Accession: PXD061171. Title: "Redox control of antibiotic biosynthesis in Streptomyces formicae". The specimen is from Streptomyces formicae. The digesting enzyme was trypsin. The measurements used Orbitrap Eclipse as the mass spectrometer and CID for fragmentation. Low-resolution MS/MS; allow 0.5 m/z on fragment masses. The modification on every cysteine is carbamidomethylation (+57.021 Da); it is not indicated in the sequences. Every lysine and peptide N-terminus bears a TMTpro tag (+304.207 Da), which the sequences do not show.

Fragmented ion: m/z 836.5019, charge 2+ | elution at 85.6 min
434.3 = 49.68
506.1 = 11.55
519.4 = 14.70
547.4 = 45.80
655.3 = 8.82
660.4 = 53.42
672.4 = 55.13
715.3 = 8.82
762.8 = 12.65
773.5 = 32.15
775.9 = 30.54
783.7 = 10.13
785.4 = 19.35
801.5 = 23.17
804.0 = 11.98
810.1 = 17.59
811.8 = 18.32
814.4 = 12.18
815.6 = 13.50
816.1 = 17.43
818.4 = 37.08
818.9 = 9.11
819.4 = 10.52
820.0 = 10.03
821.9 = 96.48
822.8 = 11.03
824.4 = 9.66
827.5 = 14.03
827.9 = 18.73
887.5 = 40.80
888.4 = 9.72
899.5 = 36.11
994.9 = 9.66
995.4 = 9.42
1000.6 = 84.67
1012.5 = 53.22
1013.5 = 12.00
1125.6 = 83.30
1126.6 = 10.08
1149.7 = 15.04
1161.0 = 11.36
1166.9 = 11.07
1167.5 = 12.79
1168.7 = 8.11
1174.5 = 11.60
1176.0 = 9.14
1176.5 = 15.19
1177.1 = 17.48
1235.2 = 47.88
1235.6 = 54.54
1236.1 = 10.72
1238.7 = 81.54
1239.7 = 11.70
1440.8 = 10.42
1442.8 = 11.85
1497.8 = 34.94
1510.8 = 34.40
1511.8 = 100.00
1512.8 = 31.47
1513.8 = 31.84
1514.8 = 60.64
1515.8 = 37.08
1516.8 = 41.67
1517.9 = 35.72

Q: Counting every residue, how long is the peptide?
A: 12 amino acid residues.

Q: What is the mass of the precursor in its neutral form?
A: Multiplying (m/z − 1.00728) by 2 gives a neutral mass of 1670.989 Da.

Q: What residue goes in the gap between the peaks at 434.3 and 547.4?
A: The separation is 113.1, consistent with leucine or isoleucine (L/I) at residue mass 113.1.

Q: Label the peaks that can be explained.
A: y6 (672.4), y7 (785.4), y8 (899.5), y9 (1012.5), y10 (1125.6), y11 (1238.7), b1 (434.3), b2 (547.4), b3 (660.4), b4 (773.5), b5 (887.5), b6 (1000.6), b11 (1497.8), y6-NH3 (655.3), a2 (519.4), prec-H2O(2+) (827.5), b5 13C (888.4), y9 13C (1013.5), y10 13C (1126.6), y11 13C (1239.7)

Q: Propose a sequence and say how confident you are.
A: EIILNLPATVER (high, 99%)

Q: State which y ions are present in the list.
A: y6, y7, y8, y9, y10 and y11.

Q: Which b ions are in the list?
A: b1, b2, b3, b4, b5, b6 and b11.

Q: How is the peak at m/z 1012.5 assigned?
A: m/z 1012.5 = y9; the last 9 residues (LNLPATVER), charge 1+.